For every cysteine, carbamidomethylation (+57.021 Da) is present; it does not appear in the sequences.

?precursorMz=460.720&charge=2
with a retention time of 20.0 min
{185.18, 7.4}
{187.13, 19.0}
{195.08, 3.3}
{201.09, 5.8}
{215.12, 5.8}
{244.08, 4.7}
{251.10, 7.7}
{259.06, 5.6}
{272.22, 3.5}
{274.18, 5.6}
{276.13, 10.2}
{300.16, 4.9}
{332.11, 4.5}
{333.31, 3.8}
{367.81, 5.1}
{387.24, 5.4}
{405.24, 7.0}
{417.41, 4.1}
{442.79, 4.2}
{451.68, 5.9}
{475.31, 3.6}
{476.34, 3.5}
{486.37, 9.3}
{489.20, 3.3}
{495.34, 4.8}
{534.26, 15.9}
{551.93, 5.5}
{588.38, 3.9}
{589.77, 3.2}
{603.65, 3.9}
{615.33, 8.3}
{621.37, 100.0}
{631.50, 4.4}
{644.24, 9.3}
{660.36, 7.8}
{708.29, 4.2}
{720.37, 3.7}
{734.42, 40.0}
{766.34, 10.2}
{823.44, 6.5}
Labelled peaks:
276.13  y2
405.24  y3
534.26  y4
621.37  y5
734.42  y6
367.81  y6^2+
187.13  b2
300.16  b3
272.22  a3
Best hit: DALSEETR
Conf.: 99%
Theoretical neutral mass: 919.4247 Da | Explained intensity: 55% | Backbone bonds with an ion: 5 of 7 | Protein: Golgb1 protein (Golgb1, B2RWW2) | Protein positions: 1738-1745 | Taxon: Mus musculus

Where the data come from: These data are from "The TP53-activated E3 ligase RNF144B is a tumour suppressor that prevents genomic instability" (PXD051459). In terms of species, the sample is from Mus musculus. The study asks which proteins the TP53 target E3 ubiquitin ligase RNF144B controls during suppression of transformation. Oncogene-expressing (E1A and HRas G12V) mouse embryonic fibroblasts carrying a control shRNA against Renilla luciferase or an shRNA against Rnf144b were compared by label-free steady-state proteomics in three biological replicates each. The sample was digested using trypsin. Instrument used: Orbitrap Eclipse. Fragmentation used: HCD. MS2 resolution: low (0.5 m/z tolerance).